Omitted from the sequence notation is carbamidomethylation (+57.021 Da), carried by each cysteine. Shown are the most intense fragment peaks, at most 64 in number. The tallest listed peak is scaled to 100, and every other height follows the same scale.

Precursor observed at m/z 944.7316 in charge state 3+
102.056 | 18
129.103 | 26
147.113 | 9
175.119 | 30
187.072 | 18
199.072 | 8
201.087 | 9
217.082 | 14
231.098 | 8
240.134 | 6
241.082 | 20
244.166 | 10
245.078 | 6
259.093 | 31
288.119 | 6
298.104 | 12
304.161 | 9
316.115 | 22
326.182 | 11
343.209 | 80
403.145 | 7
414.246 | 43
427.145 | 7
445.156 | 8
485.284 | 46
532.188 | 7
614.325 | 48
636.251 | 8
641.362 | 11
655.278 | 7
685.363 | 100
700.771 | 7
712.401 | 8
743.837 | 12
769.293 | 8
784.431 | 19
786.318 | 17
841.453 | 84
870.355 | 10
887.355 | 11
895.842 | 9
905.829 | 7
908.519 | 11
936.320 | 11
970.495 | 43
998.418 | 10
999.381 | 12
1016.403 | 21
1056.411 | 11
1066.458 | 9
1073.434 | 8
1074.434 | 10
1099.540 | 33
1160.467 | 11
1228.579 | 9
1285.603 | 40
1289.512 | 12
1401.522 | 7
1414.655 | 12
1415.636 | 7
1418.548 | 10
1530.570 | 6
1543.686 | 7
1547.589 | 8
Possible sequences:
1. QAHSSSGMTEGSEEEGEEEGVAEAAPAR | 99%
Chemical formula: C111H174N34O51S | Precursor error: -2.1 ppm | Matched intensity: 84% | From protein: Zinc finger protein 646 (ZNF646, O15015) | Precursor neutral mass: 2831.173 Da | Order not shown by the fragments: Q1-G7, T9-E10, P26-A27
Fragment ions: [(102.056, "imm. E"), (175.119, "y1"), (187.072, "internal EG"), (199.072, "internal SE-H2O"), (201.087, "internal AE"), (217.082, "internal SE"), (231.098, "internal TE"), (240.134, "internal AAP"), (241.082, "internal EE-H2O"), (259.093, "internal EE"), (288.119, "internal TEG"), (298.104, "internal EEG-H2O"), (316.115, "internal EEG"), (326.182, "y3-NH3"), (343.209, "y3"), (403.145, "internal EGSE"), (414.246, "y4"), (445.156, "internal EEEG"), (485.284, "y5"), (614.325, "y6"), (636.251, "b13-H2O++"), (655.278, "b7"), (685.363, "y7"), (700.771, "b14-H2O++"), (769.293, "b8-NH3"), (784.431, "y8"), (786.318, "b8"), (841.453, "y9"), (970.495, "y10"), (999.381, "b10-NH3"), (1016.403, "b10"), (1056.411, "b11-NH3"), (1073.434, "b11"), (1074.434, "b11 iso1"), (1099.540, "y11"), (1160.467, "b12"), (1228.579, "y12"), (1285.603, "y13"), (1289.512, "b13"), (1401.522, "b14-NH3"), (1414.655, "y14"), (1418.548, "b14"), (1530.570, "b15-NH3"), (1543.686, "y15"), (1547.589, "b15")]

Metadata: The sample analysed here came from Homo sapiens. Recorded for this sample: material: bladder tissue; method: LC-MS/MS, Q Exactive HF. Protein digestion was performed with trypsin. Fragmentation technique: HCD.